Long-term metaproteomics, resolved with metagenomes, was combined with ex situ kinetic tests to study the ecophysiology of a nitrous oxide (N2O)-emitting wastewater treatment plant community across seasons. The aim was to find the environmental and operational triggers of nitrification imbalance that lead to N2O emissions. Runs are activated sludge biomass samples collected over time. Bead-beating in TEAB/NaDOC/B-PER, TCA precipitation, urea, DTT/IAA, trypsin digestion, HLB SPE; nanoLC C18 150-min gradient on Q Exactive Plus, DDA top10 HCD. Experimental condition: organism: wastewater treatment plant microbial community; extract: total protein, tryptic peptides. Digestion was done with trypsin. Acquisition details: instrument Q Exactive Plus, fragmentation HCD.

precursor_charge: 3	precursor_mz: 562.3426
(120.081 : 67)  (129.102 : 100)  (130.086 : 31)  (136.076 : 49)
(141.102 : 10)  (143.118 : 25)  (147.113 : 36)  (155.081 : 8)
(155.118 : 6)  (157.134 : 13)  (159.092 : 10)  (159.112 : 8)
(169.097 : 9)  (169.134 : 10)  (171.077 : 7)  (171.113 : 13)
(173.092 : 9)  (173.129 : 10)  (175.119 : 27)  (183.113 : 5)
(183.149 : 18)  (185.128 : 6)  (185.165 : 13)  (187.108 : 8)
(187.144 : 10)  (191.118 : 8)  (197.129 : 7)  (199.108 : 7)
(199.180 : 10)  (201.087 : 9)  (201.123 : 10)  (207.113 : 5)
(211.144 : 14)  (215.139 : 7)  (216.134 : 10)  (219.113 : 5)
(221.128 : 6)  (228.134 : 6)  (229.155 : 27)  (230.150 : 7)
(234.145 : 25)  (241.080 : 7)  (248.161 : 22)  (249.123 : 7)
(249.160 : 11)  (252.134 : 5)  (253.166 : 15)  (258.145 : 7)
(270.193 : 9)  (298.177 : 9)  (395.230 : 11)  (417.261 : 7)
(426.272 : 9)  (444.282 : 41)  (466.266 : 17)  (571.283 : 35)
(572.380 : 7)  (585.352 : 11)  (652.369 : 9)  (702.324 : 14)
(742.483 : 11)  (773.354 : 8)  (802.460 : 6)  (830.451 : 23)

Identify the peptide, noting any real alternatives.
1. IRFPATSGIGIKPISK - near certain

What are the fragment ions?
[(129.102, "y1-H2O"), (120.081, "imm. F"), (444.282, "y4"), (147.113, "y1"), (130.086, "y1-NH3"), (234.145, "y2"), (830.451, "b8"), (253.166, "b2-NH3"), (742.483, "y7"), (585.352, "b5"), (216.134, "y2-H2O"), (270.193, "b2"), (298.177, "int. PIS"), (426.272, "y4-H2O"), (572.380, "y5"), (417.261, "b3"), (258.145, "int. SGI"), (802.460, "a8"), (228.134, "int. GIG")]

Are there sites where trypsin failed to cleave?
1 missed: after R2.

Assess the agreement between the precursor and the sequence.
We calculate m/z 562.3418, so the error is +1.4 ppm.

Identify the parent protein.
Isocitrate dehydrogenase [NADP] (icd, A0A080LXJ8, Candidatus Accumulibacter), residues 186 to 201 (other genes whose proteins hold it: 1).

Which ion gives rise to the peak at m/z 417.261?
The m/z 417.261 peak is b3, meaning the first 3 residues (IRF), charge 1+.